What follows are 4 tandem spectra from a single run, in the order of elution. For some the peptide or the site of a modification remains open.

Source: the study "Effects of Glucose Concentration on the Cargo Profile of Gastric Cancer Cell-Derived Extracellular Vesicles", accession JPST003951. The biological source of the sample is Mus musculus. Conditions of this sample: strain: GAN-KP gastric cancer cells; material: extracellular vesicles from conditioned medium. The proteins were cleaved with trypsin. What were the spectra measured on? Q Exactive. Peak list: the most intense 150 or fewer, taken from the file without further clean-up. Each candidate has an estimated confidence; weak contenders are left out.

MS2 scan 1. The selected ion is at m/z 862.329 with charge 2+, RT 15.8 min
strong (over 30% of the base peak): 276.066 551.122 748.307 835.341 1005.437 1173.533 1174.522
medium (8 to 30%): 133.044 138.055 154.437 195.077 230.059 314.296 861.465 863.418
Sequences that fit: {"C[+57.0215]DC[+57.0215]DPAGISGPC[+57.0215]DSGR": "90%"}
Fragment annotation: a1 = 133.044, b2 = 276.066, b4 = 551.122, y7 = 748.307, y8 = 835.341, y10 = 1005.437, y12 = 1173.533

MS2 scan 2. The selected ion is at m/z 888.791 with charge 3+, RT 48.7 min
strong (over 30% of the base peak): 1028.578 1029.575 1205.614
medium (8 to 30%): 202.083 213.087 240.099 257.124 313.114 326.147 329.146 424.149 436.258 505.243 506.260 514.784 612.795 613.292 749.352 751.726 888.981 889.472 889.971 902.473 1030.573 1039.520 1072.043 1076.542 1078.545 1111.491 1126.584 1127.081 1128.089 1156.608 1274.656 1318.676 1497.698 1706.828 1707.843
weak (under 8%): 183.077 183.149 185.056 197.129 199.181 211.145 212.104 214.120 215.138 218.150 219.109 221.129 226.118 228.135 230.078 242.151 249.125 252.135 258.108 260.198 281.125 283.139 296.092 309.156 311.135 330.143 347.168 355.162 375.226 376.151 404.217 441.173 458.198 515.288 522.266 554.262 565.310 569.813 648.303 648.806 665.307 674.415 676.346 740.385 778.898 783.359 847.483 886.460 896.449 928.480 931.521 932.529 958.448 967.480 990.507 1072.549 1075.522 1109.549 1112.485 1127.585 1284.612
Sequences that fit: {"EAGAPGPATETELAAAAQPGAETALTLR": "60%", "another sequence or form": "40%"}
Fragment annotation: b2-H2O = 183.077, internal AAA = 214.120, internal GAP = 226.118, b3-H2O = 240.099, internal PGP = 252.135, b3 = 258.108, internal QPG = 283.139, b4-H2O = 311.135, b4 = 329.146, internal PGAE = 355.162, y10++ = 514.784, y10++ isotope = 515.288, y11-H2O++ = 569.813, y6 = 674.415, y9 = 931.521, y9 isotope = 932.529, y10 = 1028.578, y10 isotope = 1029.575, y10 2nd isotope = 1030.573, b12 = 1111.491

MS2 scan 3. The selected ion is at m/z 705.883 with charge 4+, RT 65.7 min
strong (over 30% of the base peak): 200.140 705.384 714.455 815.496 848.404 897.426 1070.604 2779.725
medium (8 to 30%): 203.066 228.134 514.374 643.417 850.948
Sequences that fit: {"LLWHPVMNGDKAC[+57.0215]GDVLVTAELILR": "60%", "another sequence or form": "40%"}
Fragment annotation: internal KA = 200.140, y4 = 514.374, y5 = 643.417, y6 = 714.455, y7 = 815.496, b16++ = 897.426

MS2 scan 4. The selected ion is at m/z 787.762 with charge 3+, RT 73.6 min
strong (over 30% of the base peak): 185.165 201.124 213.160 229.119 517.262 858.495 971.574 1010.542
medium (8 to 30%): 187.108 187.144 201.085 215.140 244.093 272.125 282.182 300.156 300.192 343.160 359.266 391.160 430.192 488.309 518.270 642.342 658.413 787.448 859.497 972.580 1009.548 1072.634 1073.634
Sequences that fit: {"LVSVNEFSLDNATLAEAVEVLK": "90%"}
Fragment annotation: a2 = 185.165, internal VS = 187.108, internal TL-CO = 187.144, internal AE = 201.085, internal SL = 201.124, b2 = 213.160, internal TL = 215.140, internal LD = 229.119, internal NE = 244.093, internal AEA = 272.125, b3-H2O = 282.182, internal EAV = 300.156, b3 = 300.192, internal VNE = 343.160, y3 = 359.266, internal NEF = 391.160, internal SVNE = 430.192, y4 = 488.309, b6 = 642.342, y6 = 658.413, y8 = 858.495, y8 isotope = 859.497, y9 = 971.574, y9 isotope = 972.580, y10 = 1072.634, y10 isotope = 1073.634